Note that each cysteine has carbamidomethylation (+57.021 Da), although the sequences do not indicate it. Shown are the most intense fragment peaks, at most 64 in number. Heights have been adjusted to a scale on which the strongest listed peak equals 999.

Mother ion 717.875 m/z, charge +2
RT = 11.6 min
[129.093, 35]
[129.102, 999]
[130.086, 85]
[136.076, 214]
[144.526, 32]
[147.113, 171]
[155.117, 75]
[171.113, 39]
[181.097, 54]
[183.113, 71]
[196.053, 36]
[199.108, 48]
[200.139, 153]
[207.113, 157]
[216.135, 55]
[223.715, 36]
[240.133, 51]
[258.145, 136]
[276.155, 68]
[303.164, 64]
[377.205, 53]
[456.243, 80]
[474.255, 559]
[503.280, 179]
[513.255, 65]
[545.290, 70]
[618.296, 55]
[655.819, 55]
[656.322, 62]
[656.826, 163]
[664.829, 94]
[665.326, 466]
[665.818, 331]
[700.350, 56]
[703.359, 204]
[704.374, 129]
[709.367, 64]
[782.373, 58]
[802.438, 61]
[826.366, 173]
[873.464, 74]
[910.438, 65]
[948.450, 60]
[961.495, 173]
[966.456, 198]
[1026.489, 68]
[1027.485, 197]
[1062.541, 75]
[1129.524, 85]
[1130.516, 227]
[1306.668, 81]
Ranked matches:
1. KSSASTAVSAAPTEK, probability 99%
Modifications: none; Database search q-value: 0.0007; Source protein: Glucocorticoid receptor (NR3C1, P04150); Position in protein: 140-154; Stretches of unproven order: A4-T6, S9-A10
Assigned peaks:
ion	m/z
y1-H2O	129.102
y1-NH3	130.086
y1	147.113
b2-NH3	199.108
b2	216.135
AAP internal	240.133
y2-H2O	258.145
y2	276.155
b3	303.164
y3	377.205
y4-H2O	456.243
y4	474.255
y5	545.290
y7	703.359
precursor-NH3(2+)	709.367
y8	802.438
y9	873.464
b11	961.495
y14	1306.668

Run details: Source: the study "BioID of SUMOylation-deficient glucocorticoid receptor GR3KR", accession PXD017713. The material is from Homo sapiens. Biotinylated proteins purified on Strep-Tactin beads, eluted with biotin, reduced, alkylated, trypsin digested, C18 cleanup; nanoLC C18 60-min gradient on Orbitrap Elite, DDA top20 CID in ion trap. Sample details: strain: Flp-In 293 T-REx; material: cells; genotype: BirA*-GR3KR SUMOylation-deficient glucocorticoid receptor (K277,293,703R), tetracycline-inducible; treatment: vehicle (ethanol); time: 6 h; extract: Strep-Tactin biotin pull-down. The digest was prepared with trypsin. Precursors were fragmented using HCD; instrument: LTQ Orbitrap Elite.